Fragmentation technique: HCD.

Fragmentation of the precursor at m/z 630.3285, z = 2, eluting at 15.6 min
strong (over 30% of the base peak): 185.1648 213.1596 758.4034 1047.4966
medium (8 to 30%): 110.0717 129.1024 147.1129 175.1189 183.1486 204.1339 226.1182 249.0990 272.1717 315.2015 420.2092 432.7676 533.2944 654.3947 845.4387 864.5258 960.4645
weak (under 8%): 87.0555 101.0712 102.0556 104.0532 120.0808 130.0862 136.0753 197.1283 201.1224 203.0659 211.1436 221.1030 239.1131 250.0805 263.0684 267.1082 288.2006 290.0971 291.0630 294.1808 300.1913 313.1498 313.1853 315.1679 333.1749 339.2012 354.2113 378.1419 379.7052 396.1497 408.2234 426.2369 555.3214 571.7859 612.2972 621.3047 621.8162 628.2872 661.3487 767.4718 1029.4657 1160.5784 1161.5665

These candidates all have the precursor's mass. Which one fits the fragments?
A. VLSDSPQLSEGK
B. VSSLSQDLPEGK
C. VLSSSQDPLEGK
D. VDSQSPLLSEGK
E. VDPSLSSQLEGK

A - VLSDSPQLSEGK. Number of matched b and y ions: 14 for A, 4 for B, 8 for C, 6 for D and 5 for E.

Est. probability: 0.99
Fragment ions:
ion	m/z
a2	185.1648
y10	1047.4966
b2	213.1596
y7	758.4034
y8	845.4387
y4	420.2092
y1	147.1129
y9	960.4645
y1-H2O	129.1024
y2	204.1339
y5	533.2944
PQ internal	226.1182
LS internal	201.1224
y11	1160.5784
y7^2	379.7052
y1-NH3	130.0862
SDS internal	290.0971
SD internal	203.0659
imm. Q	101.0712
y3	333.1749
imm. E	102.0556
y3-H2O	315.1679
b3	300.1913
SPQ internal	313.1498
PQLSEG internal	612.2972
PQL internal	339.2012
precursor-NH3^2	621.8162
y11-H2O^2	571.7859
y6	661.3487
SPQL internal	426.2369